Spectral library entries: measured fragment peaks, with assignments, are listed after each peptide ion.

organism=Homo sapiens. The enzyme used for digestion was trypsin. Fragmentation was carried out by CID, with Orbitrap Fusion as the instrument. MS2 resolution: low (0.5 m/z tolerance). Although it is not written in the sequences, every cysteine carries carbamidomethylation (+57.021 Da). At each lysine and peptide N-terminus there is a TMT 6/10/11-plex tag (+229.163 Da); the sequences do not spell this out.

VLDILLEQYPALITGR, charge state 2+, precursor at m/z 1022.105
442.39|1006 b2
556.33|887
557.35|10000 b3
558.40|2084 b3 M+1
559.23|1021
670.48|4346 b4
671.39|872 b4 M+1
727.53|4761 y7
728.48|2834 y7 M+1
783.55|5811 b5
784.54|2512 b5 M+1
839.00|945
881.59|850
890.64|3374 y8
891.61|1500 y8 M+1
896.70|4412 b6
897.66|2981 b6 M+1
927.65|1047
948.60|949
963.40|932
987.33|858
990.10|1246
991.82|1550
992.85|3452
995.55|1160
997.57|2023
1000.50|2573
1001.64|4863 y9-NH3
1002.58|1597 y9-NH3 M+1
1026.58|975
1036.94|1079
1041.57|1045
1071.20|1108
1101.06|954
1104.32|1045
1123.82|856
1125.26|886
1129.61|953
1130.69|931
1138.54|958
1142.61|1464
1147.75|4763 y10
1148.70|5610
1153.77|2539 b8
1154.71|4214
1156.49|1318
1178.84|942
1247.10|1267
1260.80|2747 y11
1261.77|4548
1262.51|1511
1286.66|896
1316.72|1266 b9
1317.89|2661
1373.86|1473 y12
1374.89|4104
1375.90|997
1486.89|2852 y13
1487.93|5620
1488.80|3093
1602.98|1488
1712.20|1373
1716.05|2379
1888.09|1383
Probability: 99%

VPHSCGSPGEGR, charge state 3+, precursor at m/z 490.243
230.20|928
232.16|2404 y2
246.15|684
248.16|927
262.12|858
263.13|635
268.15|1085
282.29|1492 b3++
284.12|721
302.95|1365
325.71|2056 b4++
329.20|1295 b1
337.00|1238
366.92|646
391.83|1671
396.72|1486
405.53|797
426.22|712 b2
428.24|621
434.30|839 b6++
444.49|812
445.53|570
446.28|723
453.82|2422 y9++
455.09|872
457.36|1236
458.79|4167
459.98|2216
463.42|956
464.24|793
465.49|996
468.56|1934
469.32|1611
470.81|1060
472.29|5044
473.47|2419
474.38|1332
475.67|595
477.80|4028 b7++
478.68|1901
480.97|4746
481.85|2388
484.29|10000 p-H2O+++
484.91|3369
485.56|726
515.29|3726 y5
516.27|813 y5 M+1
563.35|3831 b3
564.39|1146 b3 M+1
602.31|1682 y6
605.25|562
610.29|1054 b10-H2O++
619.43|3459 b10++
620.42|1210
659.29|3145 y7
660.39|1145 y7 M+1
676.38|614
732.42|1158
733.46|918
734.36|618
807.46|1219
808.52|815
819.45|1368 y8
906.29|1216
Probability: 99%